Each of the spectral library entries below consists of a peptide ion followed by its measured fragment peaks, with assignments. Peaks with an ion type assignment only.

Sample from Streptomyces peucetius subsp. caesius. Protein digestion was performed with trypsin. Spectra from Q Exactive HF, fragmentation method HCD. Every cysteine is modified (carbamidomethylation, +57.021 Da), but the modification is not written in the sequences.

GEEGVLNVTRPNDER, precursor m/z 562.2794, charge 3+
158.092 75 y1-NH3
159.077 404 a2
175.119 439 y1
187.072 360 b2
304.162 999 y2
493.753 106 y8++
542.267 50 y9-NH3++
550.776 162 y9++
607.319 254 y10++
630.283 90 y5
685.368 296 y12++
749.884 376 y13++
870.405 98 y7-NH3
1195.610 186 y10-H2O
Match probability: 0.99

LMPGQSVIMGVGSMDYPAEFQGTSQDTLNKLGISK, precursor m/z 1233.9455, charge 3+
283.140 999 internal-PGQ
298.140 221 internal-PAE
370.172 284 internal-PGQS
391.128 72 internal-GSMD
404.250 382 y4
469.240 327 internal-PGQSV
517.335 251 y5
573.267 142 internal-PAEFQ
582.328 418 internal-PGQSVI
645.428 118 y6
713.369 245 b7
759.473 168 y7
973.609 280 y9
1017.522 291 y19++
1099.070 138 y20++
1294.120 73 y24++
1294.624 200 y24++ isotope
1303.726 162 y12
1372.166 119 y26++
1437.692 93 y27++
1461.791 352 y14
1494.236 72 y28++
1572.828 110 y15-NH3
1589.850 113 y15
1736.922 153 y16
1865.940 69 y17
1866.947 101 y17 isotope
2034.052 348 y19
2197.111 103 y20
Match probability: 0.99

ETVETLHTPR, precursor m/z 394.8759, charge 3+
84.045 86 imm E-H2O
86.097 999 imm L/I
102.055 98 a1
110.072 233 imm H
173.129 138 internal-TV-CO
175.119 261 y1
187.144 260 internal-TL-CO
201.123 135 internal-TV
213.088 69 b2-H2O
215.139 101 internal-TL
229.118 85 internal-VE
246.638 140 y4-H2O++
255.643 211 y4++
272.171 157 y2
303.177 68 y5-H2O++
312.154 43 b3-H2O
330.164 70 b3
362.708 60 y6++
373.217 144 y3
418.224 220 y7-H2O++
427.226 104 y7++
492.270 47 y4-H2O
510.280 191 y4
623.362 57 y5
724.411 85 y6
853.452 38 y7
Match probability: 0.99